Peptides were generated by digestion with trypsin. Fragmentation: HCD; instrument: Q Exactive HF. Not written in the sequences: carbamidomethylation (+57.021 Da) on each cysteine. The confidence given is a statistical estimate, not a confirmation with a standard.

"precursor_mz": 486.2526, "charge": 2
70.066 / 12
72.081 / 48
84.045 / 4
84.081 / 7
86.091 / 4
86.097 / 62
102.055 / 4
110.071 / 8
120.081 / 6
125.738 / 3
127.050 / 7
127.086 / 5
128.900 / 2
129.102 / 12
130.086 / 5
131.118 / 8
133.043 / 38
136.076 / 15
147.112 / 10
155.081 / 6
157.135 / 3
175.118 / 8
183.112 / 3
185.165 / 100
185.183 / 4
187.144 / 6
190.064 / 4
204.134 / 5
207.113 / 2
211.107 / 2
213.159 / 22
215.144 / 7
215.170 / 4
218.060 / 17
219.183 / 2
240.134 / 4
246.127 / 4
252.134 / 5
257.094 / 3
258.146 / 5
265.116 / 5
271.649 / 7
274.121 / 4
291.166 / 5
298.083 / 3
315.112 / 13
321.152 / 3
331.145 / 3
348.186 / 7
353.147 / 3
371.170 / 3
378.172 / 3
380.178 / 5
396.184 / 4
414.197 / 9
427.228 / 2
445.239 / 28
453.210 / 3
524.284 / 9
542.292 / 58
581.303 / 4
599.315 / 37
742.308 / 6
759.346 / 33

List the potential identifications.
1) VLCGPPGSGK [0.99]

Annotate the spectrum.
a2 185.165
imm L/I 86.097
y6 542.292
imm V 72.081
imm C(cam) 133.043
y7 599.315
y8 759.346
y5 445.239
b2 213.159
internal CG 218.060
internal CGP 315.112
imm P 70.066
y1-18 129.102
y1 147.112
y6-18 524.284
y4 348.186
imm K-17 84.081
y6^2+ 271.649
internal GP 155.081
y1-17 130.086
y3 291.166
internal GPP 252.134
internal GP-28 127.086
y2 204.134
y8^2+ 380.178
internal LC 274.121
internal PPGSG 396.184
internal CG-28 190.064
internal LC-28 246.127
y7-18 581.303
y8-18^2+ 371.170
internal LCG 331.145
y5-18 427.228

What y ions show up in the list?
y1, y2, y3, y4, y5, y6, y7 and y8.

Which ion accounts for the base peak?
m/z 185.165 represents a2, namely the first 2 residues (VL), charge 1+, minus CO.